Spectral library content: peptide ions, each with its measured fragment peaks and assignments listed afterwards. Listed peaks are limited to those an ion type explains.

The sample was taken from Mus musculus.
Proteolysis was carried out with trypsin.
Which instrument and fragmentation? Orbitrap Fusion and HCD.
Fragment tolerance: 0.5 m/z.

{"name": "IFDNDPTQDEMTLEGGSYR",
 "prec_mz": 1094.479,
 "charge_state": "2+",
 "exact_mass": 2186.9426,
 "peak_list": [[157.0, 25.1, "y1-H2O"], [175.1, 20.4, "y1"], [233.1, 90.8, "a2"], [261.1, 29.1, "b2"], [376.2, 22.4, "b3"], [539.2, 100.0, "y5"], [540.2, 26.2, "y5 13C"], [588.2, 25.2, "b5-NH3"], [605.3, 60.7, "b5"], [606.2, 23.8, "b5 13C"], [668.2, 53.7, "y6"], [781.5, 39.4, "y7"], [792.5, 74.6, "y14 2+"], [882.4, 44.7, "y8"], [931.6, 20.4, "b8"], [1013.5, 53.3, "y9"], [1085.3, 20.8, "prec-H2O 2+"], [1142.6, 45.1, "y10"], [1143.6, 19.7, "y10 13C"], [1257.5, 56.0, "y11"], [1258.5, 35.1, "y11 13C"], [1385.7, 22.7, "y12"], [1386.6, 20.4, "y12 13C"], [1486.7, 19.8, "y13"], [1583.7, 78.1, "y14"], [1584.7, 77.7, "y14 13C"]]}
Probability correct: 0.99

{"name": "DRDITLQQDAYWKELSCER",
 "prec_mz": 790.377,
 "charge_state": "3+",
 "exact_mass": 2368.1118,
 "peak_list": [[136.1, 49.9, "immonium Y"], [159.0, 100.0, "immonium W"], [175.1, 36.8, "y1"], [272.1, 47.0, "b2"], [357.6, 21.1, "b6 2+"], [432.7, 40.9, "y7 2+"], [486.1, 22.9, "b8 2+"], [494.2, 26.1, "y4"], [500.3, 26.9, "b4"], [525.7, 25.2, "y8 2+"], [588.3, 19.7, "b14 3+"], [589.3, 34.2, "y5-H2O"], [607.3, 62.4, "y5"], [642.9, 34.9, "y10 2+"], [736.4, 92.5, "y6"], [752.3, 51.4, "y18 3+"], [842.3, 35.1, "b7"], [864.4, 68.5, "y7"], [865.4, 37.1, "y7 13C"], [1050.5, 64.8, "y8"], [1051.5, 45.6, "y8 13C"], [1085.5, 43.3, "b9"], [1156.6, 54.6, "b10"], [1213.5, 23.5, "y9"], [1319.7, 33.0, "b11"], [1320.8, 25.6, "b11 13C"]]}
Probability correct: 0.99

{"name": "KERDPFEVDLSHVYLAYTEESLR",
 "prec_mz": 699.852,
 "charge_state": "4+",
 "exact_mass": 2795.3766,
 "peak_list": [[120.2, 20.6, "immonium F"], [136.0, 88.7, "immonium Y"], [175.1, 20.8, "y1"], [230.1, 21.7, "a2"], [317.0, 22.9, "y5 2+"], [375.3, 26.2, "y3"], [452.0, 21.2, "b7 2+"], [504.2, 27.6, "y4"], [518.4, 93.3, "b13 3+"], [572.8, 64.0, "b14 3+"], [633.2, 43.3, "y5"], [659.2, 42.4, "b11 2+"], [727.5, 86.4, "b12 2+"], [734.3, 100.0, "y6"], [776.9, 54.0, "b13 2+"], [858.4, 43.7, "b14 2+"], [897.4, 54.8, "y7"], [968.5, 37.4, "y8"], [1032.0, 25.3, "b17 2+"], [1064.5, 37.5, "y9-NH3"], [1065.6, 31.1, "y9-NH3 13C"], [1081.6, 35.2, "y9"], [1244.6, 29.6, "y10"], [1245.7, 19.5, "y10 13C"]]}
Probability correct: 0.99

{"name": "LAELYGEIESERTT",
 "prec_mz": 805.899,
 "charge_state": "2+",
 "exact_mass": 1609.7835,
 "peak_list": [[136.1, 13.3, "immonium Y"], [157.0, 37.0, "a2"], [185.0, 71.1, "b2"], [286.2, 7.5, "a3"], [314.1, 89.7, "b3"], [377.2, 7.2, "y3"], [399.2, 12.9, "a4"], [427.3, 21.6, "b4"], [562.4, 7.4, "a5"], [593.4, 19.1, "y5"], [594.5, 8.5, "y5 13C"], [649.5, 5.4, "y11 2+"], [722.3, 33.5, "y6"], [723.3, 11.8, "y6 13C"], [776.2, 7.3, "b7"], [835.4, 28.3, "y7"], [871.3, 9.5, "b8-H2O"], [964.5, 8.6, "y8"], [1021.5, 100.0, "y9"], [1022.5, 53.0, "y9 13C"], [1167.6, 5.4, "y10-NH3"], [1184.5, 96.6, "y10"], [1185.5, 53.2, "y10 13C"], [1297.7, 19.0, "y11"], [1298.6, 19.0, "y11 13C"], [1426.5, 5.8, "y12"], [1497.7, 6.1, "y13"]]}
Probability correct: 0.99